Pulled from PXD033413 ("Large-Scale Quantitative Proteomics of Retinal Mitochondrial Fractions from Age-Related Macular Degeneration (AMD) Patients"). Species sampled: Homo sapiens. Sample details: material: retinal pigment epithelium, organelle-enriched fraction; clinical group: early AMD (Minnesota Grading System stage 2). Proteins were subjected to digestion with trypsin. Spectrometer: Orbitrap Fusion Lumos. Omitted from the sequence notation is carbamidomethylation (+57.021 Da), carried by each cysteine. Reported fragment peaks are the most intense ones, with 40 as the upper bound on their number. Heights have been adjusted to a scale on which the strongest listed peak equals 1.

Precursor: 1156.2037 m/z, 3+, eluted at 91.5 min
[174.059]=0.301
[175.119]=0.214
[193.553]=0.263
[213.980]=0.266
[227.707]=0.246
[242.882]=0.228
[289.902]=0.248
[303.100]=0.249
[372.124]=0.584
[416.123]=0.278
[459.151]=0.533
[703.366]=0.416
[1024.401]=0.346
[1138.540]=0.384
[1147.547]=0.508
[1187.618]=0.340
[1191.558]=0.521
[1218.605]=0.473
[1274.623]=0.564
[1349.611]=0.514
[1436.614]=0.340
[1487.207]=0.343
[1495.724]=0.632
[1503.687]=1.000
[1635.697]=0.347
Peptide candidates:
* [Acetyl]-MESSPESLQPLEHGVAAGPASGTGSSQEGLQETR 0.60
Observed mass: 3465.589 Da
Marked peaks: 174.06 (b1), 175.12 (y1), 303.10 (b2), 372.12 (b3-H2O), 459.15 (b4-H2O), 703.37 (y6), 1138.54 (b23²⁺), 1191.56 (y11), 1218.61 (y25²⁺), 1349.61 (y13), 1487.21 (y30-NH3²⁺), 1495.72 (y30²⁺)